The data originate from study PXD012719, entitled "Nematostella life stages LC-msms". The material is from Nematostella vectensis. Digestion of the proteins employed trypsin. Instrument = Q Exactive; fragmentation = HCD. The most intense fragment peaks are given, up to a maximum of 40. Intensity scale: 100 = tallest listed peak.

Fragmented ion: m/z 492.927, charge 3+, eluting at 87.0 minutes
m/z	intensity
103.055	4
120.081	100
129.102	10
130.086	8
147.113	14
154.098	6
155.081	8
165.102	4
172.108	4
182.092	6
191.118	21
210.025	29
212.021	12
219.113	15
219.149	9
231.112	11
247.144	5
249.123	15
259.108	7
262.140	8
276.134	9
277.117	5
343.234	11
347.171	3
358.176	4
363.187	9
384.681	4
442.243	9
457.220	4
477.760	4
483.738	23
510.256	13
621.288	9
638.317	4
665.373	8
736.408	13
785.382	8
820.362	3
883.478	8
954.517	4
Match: EFVFAFANAHPVK (0.99)
Calculated mass: 1475.7561 Da | Matched intensity: 60% | Bond coverage: 7 of 12 | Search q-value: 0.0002 | Source protein: Perilipin (NEMVEDRAFT_v1g237612, A7SZB9) | Position in protein: 277-289 | Measured neutral mass: 1475.759 Da
Fragment assignments: 120.081 imm F; 191.118 internal FA-28; 249.123 a_2; 219.113 internal FA; 147.113 y_1; 736.408 y_7; 343.234 y_3; 129.102 y_1-18; 219.149 internal FV-28; 442.243 y_8^2; 665.373 y_6; 883.478 y_8; 130.086 y_1-17; 259.108 b_2-18; 277.117 b_2; 247.144 internal FV; 358.176 b_3-18; 954.517 y_9; 477.760 y_9^2